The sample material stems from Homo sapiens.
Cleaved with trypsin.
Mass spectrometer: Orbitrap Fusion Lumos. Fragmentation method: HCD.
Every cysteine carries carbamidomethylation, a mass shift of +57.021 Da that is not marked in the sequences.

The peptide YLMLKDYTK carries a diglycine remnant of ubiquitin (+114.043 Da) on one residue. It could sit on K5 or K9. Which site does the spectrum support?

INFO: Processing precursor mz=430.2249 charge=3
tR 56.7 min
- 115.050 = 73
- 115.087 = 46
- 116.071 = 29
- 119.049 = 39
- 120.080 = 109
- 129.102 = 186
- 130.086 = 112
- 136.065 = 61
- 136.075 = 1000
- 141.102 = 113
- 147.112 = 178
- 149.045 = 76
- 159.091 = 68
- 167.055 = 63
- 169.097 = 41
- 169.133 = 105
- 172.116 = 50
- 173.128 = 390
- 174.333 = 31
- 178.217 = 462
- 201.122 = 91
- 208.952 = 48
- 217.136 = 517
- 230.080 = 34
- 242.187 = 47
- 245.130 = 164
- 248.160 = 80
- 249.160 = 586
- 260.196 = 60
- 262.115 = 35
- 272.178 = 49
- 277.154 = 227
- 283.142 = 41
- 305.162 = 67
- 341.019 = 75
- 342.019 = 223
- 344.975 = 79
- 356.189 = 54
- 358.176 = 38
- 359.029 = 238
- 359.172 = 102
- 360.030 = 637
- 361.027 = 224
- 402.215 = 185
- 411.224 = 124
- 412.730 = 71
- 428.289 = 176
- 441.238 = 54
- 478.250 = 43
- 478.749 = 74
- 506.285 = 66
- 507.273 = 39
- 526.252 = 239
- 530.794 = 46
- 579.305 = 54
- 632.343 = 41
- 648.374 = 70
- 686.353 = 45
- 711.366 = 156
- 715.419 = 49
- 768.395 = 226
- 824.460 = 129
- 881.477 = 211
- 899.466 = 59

Agreement with y1 at 147.112, y3 at 411.224 and y4 at 526.252 is found for K5 but not for K9. The modification is assigned to K5: YLMLK[GG]DYTK.

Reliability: 0.99
Fragment annotation: y2-NH3 2+ = 116.071; y1-H2O = 129.102; y1-NH3 = 130.086; Y immonium = 136.075; y1 = 147.112; y2 = 248.160; a2 = 249.160; b2 = 277.154; y3 = 411.224; y6 2+ = 441.238; y4 = 526.252; y5 = 768.395; y6 = 881.477